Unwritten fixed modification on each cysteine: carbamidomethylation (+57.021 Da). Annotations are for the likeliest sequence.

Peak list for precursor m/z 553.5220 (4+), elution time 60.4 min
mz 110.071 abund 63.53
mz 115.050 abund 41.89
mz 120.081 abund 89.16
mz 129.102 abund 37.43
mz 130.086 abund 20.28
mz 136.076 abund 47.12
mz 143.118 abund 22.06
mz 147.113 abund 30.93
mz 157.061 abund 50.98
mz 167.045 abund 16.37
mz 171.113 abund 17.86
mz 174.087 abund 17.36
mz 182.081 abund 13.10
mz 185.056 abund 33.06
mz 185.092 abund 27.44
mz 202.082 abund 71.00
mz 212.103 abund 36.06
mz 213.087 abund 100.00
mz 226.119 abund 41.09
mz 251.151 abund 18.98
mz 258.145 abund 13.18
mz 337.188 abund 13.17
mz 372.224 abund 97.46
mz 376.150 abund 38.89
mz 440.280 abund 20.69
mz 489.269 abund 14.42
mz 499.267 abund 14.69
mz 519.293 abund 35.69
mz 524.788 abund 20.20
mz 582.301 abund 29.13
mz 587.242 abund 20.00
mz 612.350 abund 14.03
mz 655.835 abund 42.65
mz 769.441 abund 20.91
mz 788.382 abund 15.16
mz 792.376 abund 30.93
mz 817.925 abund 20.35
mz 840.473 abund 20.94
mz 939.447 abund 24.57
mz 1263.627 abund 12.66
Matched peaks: y1 +K (147.113) | y3 +PQ (372.224) | y4 +F (519.293) | y6 +HI (769.441) | y7 +A (840.473) | y8++ +H (489.269) | y9++ +A (524.788) | y10++ +D (582.301) | y11++ +F (655.835) | y14++ +PNI (817.925) | b2 +SN (202.082) | y1-H2O (129.102) | y1-NH3 (130.086) | y2-NH3 (258.145) | b2-NH3 (185.056) | a2 (174.087) | int(PD-CO) (185.092) | int(NP) (212.103) | int(PD) (213.087) | int(PQ) (226.119) | int(HI) (251.151) | int(PDY) (376.150) | int(PDYPN) (587.242) | imm(H) (110.071) | imm(F) (120.081) | imm(Y) (136.076)
Top candidate: SNPDYPNIFDAHAHIFPQK
Chance of being right: 99%
Other candidates: n/a
PTMs: none; Calculated mass: 2210.0545 Da; Bond coverage: 11 of 18; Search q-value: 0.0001; Protein match: Amidohydrolase family protein (GQ588_02675, A0A857DG61); Protein positions: 2-20; Order taken from the database: S1-N2, P3-Y5, P6-I8, H14-I15, P17-Q18

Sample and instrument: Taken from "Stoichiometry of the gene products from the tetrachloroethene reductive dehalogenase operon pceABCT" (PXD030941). The sample derives from Dehalobacter restrictus. Protein digestion was performed with trypsin. Acquired on Orbitrap Exploris 480 with HCD.